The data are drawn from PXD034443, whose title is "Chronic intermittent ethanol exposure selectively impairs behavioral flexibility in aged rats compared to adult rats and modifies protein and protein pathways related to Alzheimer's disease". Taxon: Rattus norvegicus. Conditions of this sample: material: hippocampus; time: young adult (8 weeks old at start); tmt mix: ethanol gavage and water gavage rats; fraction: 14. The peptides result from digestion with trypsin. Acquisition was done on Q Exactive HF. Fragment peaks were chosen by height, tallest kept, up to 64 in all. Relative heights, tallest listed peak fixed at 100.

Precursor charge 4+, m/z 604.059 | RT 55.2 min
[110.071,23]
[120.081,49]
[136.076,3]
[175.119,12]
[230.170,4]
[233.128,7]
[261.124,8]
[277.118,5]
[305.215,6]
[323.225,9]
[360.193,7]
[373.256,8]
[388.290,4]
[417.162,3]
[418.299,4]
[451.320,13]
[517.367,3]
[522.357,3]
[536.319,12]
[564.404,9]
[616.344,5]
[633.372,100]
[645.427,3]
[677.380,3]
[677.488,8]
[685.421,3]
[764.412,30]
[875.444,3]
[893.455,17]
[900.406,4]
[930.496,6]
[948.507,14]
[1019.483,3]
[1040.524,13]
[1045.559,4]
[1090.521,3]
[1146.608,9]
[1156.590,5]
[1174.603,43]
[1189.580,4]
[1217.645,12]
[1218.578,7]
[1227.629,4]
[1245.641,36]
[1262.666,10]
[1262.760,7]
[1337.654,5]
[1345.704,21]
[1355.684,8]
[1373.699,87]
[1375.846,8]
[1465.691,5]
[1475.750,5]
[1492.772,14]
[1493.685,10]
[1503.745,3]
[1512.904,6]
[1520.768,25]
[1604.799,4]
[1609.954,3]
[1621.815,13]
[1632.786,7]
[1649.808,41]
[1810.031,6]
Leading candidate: EK[TMTpro]DRDPEAQFEMPYVVR - 0.99
Modified residues: a TMTpro tag on K2; Molecular formula: C100[13C]7H166N26[15N]2O33S; Backbone bonds with an ion: 12 of 16; Protein's organism: Rattus norvegicus; Order taken from the database: E1-D3, R4-D5
Explained peaks: {"y1": 175.119, "y3": 373.256, "y4": 536.319, "y5": 633.372, "y6": 764.412, "y7": 893.455, "y8": 1040.524, "b3": 677.380, "b5": 948.507, "b6": 1045.559, "b7": 1174.603, "b8": 1245.641, "b9": 1373.699, "b10": 1520.768, "b11": 1649.808, "y5-NH3": 616.344, "y7-H2O": 875.444, "b5-H2O": 930.496, "b7-H2O": 1156.590, "b8-H2O": 1227.629, "b9-H2O": 1355.684, "b10-NH3": 1503.745, "b11-NH3": 1632.786, "a7": 1146.608, "a8": 1217.645, "a9": 1345.704, "a10": 1492.772, "a11": 1621.815, "internal PY-CO": 233.128, "internal PY": 261.124, "internal FE": 277.118, "internal PYV": 360.193, "imm F": 120.081, "imm Y": 136.076, "intact tag": 305.215}